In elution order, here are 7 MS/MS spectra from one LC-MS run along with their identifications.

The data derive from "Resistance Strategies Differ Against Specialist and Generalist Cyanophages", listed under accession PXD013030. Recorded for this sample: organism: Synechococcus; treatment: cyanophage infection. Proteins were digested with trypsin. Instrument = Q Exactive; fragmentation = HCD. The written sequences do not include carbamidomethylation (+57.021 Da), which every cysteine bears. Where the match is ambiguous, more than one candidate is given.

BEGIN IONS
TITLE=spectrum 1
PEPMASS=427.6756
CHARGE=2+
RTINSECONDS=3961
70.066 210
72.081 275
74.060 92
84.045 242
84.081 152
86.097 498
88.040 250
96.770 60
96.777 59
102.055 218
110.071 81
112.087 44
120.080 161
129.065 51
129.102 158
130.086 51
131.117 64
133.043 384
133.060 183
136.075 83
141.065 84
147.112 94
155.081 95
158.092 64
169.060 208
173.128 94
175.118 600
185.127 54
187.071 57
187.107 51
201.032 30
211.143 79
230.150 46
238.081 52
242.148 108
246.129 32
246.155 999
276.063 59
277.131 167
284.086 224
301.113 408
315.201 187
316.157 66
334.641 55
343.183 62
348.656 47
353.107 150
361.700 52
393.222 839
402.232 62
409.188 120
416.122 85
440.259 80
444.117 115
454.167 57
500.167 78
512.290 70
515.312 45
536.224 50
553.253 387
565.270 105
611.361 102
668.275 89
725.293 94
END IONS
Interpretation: EGDCFAR [very high]
Explained peaks: Imm-E-H2O 84.045, Imm-D 88.040, a1 102.055, Imm-R-NH3 112.087, Imm-F 120.080, Imm-C(cam) 133.043, y1-NH3 158.092, b2-H2O 169.060, y1 175.118, b2 187.071, y2 246.155, DC internal 276.063, y4++ 277.131, b3-H2O 284.086, y5++ 334.641, y3 393.222, b4-H2O 444.117, y4-NH3 536.224, y4 553.253, y5 668.275, y6 725.293

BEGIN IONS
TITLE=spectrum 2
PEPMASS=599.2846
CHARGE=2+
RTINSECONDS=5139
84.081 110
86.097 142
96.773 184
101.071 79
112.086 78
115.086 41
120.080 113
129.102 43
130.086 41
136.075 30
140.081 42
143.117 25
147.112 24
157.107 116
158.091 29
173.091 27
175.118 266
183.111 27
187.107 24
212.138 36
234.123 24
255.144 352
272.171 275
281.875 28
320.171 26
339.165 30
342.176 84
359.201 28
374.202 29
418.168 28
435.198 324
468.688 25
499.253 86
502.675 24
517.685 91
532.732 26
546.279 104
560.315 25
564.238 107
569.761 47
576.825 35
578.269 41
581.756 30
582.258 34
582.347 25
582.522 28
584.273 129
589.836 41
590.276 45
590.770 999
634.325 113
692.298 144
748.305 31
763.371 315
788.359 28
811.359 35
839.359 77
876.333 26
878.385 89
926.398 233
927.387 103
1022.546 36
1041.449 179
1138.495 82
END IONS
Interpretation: RYDEQFSPR [very high]
Explained peaks: Imm-Q 101.071, Imm-R-NH3 112.086, Imm-F 120.080, Imm-Y 136.075, y1-H2O 157.107, y1-NH3 158.091, y1 175.118, y2-NH3 255.144, y2 272.171, b2 320.171, y3-NH3 342.176, y3 359.201, b3-NH3 418.168, b3 435.198, b4 564.238, prec-H2O++ 590.276, prec-NH3++ 590.770, y5 634.325, b5 692.298, y6 763.371, b6 839.359, y7 878.385, b7 926.398, y8 1041.449

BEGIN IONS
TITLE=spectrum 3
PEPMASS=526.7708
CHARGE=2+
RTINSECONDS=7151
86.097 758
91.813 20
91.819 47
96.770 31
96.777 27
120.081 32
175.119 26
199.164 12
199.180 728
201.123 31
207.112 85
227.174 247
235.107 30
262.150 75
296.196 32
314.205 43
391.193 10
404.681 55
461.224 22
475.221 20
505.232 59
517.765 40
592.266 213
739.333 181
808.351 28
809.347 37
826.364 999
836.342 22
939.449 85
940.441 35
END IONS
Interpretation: LLSFSNESR [very high]
Explained peaks: Imm-L/I 86.097, Imm-F 120.081, y1 175.119, a2 199.180, LS internal 201.123, SF-CO internal 207.112, b2 227.174, SF internal 235.107, y2 262.150, b3-H2O 296.196, b3 314.205, y3 391.193, y7-H2O++ 404.681, y8-H2O++ 461.224, y4 505.232, prec-H2O++ 517.765, y5 592.266, y6 739.333, y7-H2O 808.351, y7 826.364, y8 939.449

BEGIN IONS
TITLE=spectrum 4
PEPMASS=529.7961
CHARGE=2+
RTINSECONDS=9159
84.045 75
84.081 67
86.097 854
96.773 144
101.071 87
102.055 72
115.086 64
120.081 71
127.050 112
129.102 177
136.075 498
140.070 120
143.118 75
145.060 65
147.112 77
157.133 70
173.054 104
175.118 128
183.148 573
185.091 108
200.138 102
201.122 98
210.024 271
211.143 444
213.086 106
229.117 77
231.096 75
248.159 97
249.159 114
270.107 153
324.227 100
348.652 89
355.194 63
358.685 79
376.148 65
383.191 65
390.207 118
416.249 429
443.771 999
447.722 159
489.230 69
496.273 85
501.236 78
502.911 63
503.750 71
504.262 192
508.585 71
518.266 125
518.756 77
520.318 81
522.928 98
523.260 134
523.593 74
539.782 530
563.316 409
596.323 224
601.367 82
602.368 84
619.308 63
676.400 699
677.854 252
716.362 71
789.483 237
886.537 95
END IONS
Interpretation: GDPLLFPATK [very high]
Explained peaks: Imm-K-NH3 84.081, Imm-L/I 86.097, Imm-F 120.081, y1-H2O 129.102, a2 145.060, y1 147.112, b2 173.054, y2 248.159, b3 270.107, PLL internal 324.227, a4 355.194, b4 383.191, y4 416.249, y8++ 443.771, b5 496.273, y5 563.316, y6 676.400, y7 789.483, y8 886.537

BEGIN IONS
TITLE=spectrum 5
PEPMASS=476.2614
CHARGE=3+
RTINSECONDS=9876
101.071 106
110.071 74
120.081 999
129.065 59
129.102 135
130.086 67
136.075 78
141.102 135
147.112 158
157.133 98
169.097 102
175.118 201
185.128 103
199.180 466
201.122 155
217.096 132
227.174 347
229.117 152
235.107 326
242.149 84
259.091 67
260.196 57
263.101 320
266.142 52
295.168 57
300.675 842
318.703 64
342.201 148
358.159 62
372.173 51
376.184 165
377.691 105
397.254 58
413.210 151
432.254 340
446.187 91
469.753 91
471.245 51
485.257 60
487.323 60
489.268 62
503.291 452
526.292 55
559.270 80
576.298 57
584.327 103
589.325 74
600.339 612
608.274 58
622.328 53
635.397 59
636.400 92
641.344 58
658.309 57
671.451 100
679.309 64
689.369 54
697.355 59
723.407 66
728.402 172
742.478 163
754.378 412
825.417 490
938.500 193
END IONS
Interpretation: FDILLAGGQDHLK [very high]
Explained peaks: Imm-Q 101.071, Imm-H 110.071, Imm-F 120.081, y1-H2O 129.102, y1-NH3 130.086, y1 147.112, a2 235.107, LAG internal 242.149, y2 260.196, b2 263.101, DIL internal 342.201, b3 376.184, y7++ 377.691, y3 397.254, y8++ 413.210, y9++ 469.753, b4 489.268, y10++ 526.292, y5-H2O 622.328, y6 697.355, y7 754.378, y8 825.417, y9 938.500
Probable second peptide in the scan: SKDDLQAAIQLVK (3+, m/z 476.94): b4 446.187, y4 487.323, b5 559.270, y7 742.478

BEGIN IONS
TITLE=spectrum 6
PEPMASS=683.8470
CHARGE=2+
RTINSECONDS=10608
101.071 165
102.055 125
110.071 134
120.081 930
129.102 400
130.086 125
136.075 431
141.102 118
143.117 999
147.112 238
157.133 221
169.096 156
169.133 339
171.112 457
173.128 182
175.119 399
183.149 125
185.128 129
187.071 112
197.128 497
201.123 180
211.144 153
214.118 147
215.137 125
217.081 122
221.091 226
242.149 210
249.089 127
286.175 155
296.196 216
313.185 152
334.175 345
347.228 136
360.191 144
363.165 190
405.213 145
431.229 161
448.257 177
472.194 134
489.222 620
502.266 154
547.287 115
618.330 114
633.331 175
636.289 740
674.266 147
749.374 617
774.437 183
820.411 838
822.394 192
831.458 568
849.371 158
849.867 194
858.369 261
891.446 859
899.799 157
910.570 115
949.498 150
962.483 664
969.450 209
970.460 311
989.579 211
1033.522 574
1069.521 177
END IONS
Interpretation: YGIAAAAIFPGCR [very high]
Explained peaks: Imm-F 120.081, Imm-Y 136.075, GI-CO internal 143.117, IA-CO internal 157.133, GI internal 171.112, y1 175.119, IA internal 185.128, AAA internal 214.118, b2 221.091, GIA internal 242.149, GIAA internal 313.185, b3 334.175, b4 405.213, y4-NH3 472.194, y4 489.222, b6 547.287, y5 636.289, y6 749.374, y7 820.411, y8 891.446, y9 962.483, y10 1033.522

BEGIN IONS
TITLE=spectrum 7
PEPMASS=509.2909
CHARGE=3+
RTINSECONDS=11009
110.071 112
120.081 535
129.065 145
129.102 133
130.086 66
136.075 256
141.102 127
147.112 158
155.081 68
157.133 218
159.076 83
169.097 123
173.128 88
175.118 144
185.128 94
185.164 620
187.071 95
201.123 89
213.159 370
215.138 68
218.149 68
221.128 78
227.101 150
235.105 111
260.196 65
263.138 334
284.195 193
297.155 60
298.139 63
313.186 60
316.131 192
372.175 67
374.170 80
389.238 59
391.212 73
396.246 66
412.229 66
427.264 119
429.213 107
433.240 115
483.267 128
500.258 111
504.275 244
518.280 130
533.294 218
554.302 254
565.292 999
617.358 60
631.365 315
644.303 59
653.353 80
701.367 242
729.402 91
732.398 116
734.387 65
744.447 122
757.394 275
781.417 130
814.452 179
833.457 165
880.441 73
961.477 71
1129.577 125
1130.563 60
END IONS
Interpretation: VLAIPAM[+15.9949]LFAAGHAK [high] or VIALPAM[+15.9949]LFAAGHAK [very low]
The sequence fits with Ile and with Leu.
Explained peaks (first sequence): Imm-H 110.071, Imm-F 120.081, AG internal 129.065, y1-H2O 129.102, y1-NH3 130.086, PA-CO internal 141.102, y1 147.112, LA-CO internal 157.133, PA internal 169.097, LA internal 185.128, a2 185.164, y2-NH3 201.123, b2 213.159, y2 218.149, b3 284.195, PAM[+15.9949] internal 316.131, y4 412.229, IPAM[+15.9949] internal 429.213, y5 483.267, y11-CH4SO++ 533.294, y6 554.302, y11++ 565.292, y7 701.367, y8 814.452, y11 1129.577